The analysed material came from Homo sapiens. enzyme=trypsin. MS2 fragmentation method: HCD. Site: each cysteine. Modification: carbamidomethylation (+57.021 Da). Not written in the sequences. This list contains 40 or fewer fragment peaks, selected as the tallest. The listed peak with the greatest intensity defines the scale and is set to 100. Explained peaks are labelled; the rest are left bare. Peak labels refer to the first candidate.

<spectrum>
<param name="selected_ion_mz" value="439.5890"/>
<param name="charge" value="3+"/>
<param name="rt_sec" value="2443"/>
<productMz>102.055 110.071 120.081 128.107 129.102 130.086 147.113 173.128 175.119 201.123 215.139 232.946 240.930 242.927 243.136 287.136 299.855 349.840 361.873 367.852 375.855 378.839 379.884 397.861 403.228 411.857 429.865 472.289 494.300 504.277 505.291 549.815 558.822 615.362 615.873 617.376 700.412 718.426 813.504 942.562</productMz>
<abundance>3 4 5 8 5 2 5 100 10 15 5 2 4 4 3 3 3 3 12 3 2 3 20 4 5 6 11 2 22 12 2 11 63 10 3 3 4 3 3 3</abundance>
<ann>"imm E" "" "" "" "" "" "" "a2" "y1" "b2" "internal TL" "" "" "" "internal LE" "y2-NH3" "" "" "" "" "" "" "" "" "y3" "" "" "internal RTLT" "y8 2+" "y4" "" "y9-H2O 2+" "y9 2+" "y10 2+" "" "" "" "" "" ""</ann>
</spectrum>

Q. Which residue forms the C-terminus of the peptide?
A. R, that is, arginine.

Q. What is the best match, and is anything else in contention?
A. SLEIRTLTVER
Match probability: 99%
Close rivals: n/a

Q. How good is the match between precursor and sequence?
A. -0.6 ppm, based on a calculated m/z of 439.5893.

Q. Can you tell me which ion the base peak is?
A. m/z 173.128, ion a2, the first 2 residues (SL), charge 1+, minus CO.

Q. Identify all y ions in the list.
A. y1, y3, y4, y8, y9 and y10.

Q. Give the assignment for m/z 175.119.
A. It is y1 at m/z 175.119: the last residue (R), charge 1+.